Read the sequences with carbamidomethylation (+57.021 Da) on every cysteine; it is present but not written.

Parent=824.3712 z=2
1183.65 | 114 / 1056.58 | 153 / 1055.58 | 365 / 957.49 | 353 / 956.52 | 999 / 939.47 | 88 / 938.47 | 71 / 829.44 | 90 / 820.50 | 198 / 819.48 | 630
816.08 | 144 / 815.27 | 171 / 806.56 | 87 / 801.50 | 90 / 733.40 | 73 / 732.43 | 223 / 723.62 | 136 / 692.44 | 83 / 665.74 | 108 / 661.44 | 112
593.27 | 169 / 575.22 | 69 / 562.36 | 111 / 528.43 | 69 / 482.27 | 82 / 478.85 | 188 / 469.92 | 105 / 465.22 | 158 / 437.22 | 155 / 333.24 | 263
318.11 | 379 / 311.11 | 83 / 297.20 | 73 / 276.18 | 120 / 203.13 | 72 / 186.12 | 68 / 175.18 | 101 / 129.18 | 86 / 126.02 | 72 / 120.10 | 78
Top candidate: SDDFQVHSAVNDASR 0.99
Formula: C67H102N22O27
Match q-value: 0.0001
Source protein: Voltage-dependent anion-selective channel protein 2 (A0A913WQV4)
Species: Exaiptasia diaphana
Neutral mass: 1646.728 Da
Order not fixed by the main ion series: S1-D2, N11-D12, A13-S14
Fragment annotation:
mz,ion
120.10,imm F
175.18,y1
186.12,b2-17
203.13,b2
318.11,b3
333.24,y3
437.22,a4
465.22,b4
469.92,y9-18^2
478.85,y9^2
528.43,y10^2
562.36,y5
575.22,b5-18
593.27,b5
661.44,y6
665.74,y12^2
692.44,b6
723.62,y13^2
732.43,y7
733.40,y7 M+1
801.50,y8-18 or a7
815.27,parent-18^2
819.48,y8
820.50,y8 M+1
829.44,b7
938.47,y9-18
939.47,y9-17
956.52,y9
957.49,y9 M+1
1055.58,y10
1056.58,y10 M+1
1183.65,y11

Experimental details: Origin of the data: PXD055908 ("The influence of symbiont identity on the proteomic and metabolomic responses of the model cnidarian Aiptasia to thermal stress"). Taxonomy: Exaiptasia diaphana. Recorded for this sample: material: host tissue fraction (symbionts removed). Protease for the digest: trypsin. MS instrument: Orbitrap Fusion Lumos | fragmentation: HCD. Expect fragment mass errors of up to 0.5 m/z.